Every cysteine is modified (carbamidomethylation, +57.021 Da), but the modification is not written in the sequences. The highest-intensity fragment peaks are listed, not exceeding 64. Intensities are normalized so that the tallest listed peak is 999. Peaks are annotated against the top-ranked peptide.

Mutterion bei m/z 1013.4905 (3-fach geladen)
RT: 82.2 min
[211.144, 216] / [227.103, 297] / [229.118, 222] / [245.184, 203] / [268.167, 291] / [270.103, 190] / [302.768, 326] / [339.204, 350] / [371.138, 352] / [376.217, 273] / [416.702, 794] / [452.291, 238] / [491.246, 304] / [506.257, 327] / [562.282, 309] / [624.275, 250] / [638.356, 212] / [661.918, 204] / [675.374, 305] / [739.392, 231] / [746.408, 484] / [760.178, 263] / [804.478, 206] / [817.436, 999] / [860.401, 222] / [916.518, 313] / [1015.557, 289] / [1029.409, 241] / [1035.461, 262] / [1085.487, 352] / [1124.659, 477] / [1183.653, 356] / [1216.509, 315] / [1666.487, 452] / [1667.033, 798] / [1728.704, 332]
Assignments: [(376.217, "y3"), (491.246, "y4"), (562.282, "y5"), (675.374, "y6"), (746.408, "y7"), (817.436, "y8"), (916.518, "y9"), (1183.653, "y12"), (268.167, "internal-PVA"), (339.204, "internal-PVAA")]
Leading candidate: DYFM(+15.99)STHFWGPVANWGIPVAALADTQK
Confidence in the match: 0.85
Could also be: something unlisted (prob. 0.15)
Mass error: +2.1 ppm | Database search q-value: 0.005 | Protein match: Mitochondrial pyruvate carrier 1 (Mpc1, Q7KSC4) | Precursor neutral mass: 3037.450 Da | Order not fixed by the main ion series: D1-W15, G16-P18, T25-K27

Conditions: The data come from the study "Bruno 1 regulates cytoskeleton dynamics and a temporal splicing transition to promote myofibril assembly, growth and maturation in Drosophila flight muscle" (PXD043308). Sample from Drosophila melanogaster. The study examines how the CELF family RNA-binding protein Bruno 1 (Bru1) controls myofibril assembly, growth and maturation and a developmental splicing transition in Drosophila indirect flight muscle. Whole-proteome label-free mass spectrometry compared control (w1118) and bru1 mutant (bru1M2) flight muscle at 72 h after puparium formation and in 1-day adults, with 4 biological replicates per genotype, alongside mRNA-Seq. The sample: material: flight muscle. Digestion was done with trypsin. Which instrument and fragmentation? Q Exactive HF and HCD.